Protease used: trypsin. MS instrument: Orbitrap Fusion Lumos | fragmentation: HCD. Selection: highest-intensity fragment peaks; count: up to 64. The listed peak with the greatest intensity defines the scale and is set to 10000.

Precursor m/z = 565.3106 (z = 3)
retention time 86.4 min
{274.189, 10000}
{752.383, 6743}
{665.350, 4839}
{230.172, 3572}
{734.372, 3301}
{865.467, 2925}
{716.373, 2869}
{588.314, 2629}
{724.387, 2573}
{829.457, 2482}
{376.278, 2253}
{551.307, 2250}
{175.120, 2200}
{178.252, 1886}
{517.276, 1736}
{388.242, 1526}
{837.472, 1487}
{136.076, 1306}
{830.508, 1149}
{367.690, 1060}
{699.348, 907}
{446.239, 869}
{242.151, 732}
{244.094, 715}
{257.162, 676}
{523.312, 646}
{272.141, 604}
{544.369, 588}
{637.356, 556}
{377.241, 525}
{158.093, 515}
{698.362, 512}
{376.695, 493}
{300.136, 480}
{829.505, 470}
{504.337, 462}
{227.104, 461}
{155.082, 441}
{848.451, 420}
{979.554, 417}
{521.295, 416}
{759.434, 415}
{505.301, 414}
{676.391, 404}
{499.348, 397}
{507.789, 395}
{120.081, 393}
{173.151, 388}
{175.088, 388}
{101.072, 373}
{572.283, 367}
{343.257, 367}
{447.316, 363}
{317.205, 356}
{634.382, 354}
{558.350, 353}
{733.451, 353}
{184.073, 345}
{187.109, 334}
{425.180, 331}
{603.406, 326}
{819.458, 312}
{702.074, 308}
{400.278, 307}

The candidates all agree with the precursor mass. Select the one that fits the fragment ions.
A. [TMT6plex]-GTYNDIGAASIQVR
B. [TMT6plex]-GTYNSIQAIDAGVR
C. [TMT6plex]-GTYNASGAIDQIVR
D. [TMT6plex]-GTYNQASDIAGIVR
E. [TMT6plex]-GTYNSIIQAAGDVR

E
Looking at matched b and y ions, we get 5 for A, 9 for B, 5 for C, 5 for D and 12 for E.

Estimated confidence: very strong
Peak identities: 274.189 y2 | 752.383 b5 | 665.350 b4 | 230.172 intact tag | 734.372 b5-H2O | 865.467 b6 | 716.373 y7 | 588.314 y6 | 724.387 a5 | 829.457 y8 | 551.307 b3 | 175.120 y1 | 517.276 y5 | 388.242 b2 | 837.472 a6 | 136.076 Imm-Y | 699.348 y7-NH3 | 446.239 y4 | 242.151 internal IQ | 244.094 internal AGD | 257.162 y2-NH3 | 523.312 a3 | 637.356 a4 | 158.093 y1-NH3 | 698.362 y7-H2O | 101.072 Imm-Q